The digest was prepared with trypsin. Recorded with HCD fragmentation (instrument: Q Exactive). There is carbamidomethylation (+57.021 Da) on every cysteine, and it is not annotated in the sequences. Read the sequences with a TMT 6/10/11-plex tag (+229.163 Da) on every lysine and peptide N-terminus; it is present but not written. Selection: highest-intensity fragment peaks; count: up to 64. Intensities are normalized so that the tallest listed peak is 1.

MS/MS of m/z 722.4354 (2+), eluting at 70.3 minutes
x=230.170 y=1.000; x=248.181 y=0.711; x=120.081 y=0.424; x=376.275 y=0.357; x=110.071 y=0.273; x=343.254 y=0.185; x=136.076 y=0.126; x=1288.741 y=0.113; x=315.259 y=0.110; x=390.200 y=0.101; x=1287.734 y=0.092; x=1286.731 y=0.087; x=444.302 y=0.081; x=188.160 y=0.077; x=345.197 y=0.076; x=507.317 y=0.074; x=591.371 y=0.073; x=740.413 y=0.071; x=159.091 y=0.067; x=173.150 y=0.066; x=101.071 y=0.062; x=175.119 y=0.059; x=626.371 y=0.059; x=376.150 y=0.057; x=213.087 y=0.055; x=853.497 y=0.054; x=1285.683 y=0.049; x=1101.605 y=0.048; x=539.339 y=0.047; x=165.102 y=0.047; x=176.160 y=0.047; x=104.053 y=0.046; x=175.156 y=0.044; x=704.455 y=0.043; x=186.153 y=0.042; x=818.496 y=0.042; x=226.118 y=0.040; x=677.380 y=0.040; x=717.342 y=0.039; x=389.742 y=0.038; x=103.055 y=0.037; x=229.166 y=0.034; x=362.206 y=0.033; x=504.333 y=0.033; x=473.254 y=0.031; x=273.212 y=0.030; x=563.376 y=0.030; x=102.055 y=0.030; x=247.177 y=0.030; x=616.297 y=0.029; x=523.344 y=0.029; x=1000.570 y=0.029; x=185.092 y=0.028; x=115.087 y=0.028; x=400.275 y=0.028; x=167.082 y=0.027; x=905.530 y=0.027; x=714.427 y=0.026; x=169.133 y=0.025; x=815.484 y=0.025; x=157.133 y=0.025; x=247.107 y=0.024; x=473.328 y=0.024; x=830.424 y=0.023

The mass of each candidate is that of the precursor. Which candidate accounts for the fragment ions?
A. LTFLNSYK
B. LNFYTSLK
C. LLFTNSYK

LTFLNSYK, labeled A. b and y ions matched in the spectrum: 13 for A, 3 for B and 9 for C.

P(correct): 0.99
Matched peaks:
imm(F) 120.081
imm(Y) 136.076
cleaved tag 230.170
a1 315.259
b1 343.254
int TFL 362.206
y1 376.275
b2 444.302
y2 539.339
a3 563.376
b3 591.371
y3 626.371
b4 704.455
y4 740.413
b5 818.496
y5 853.497
b6 905.530
y6 1000.570
y7 1101.605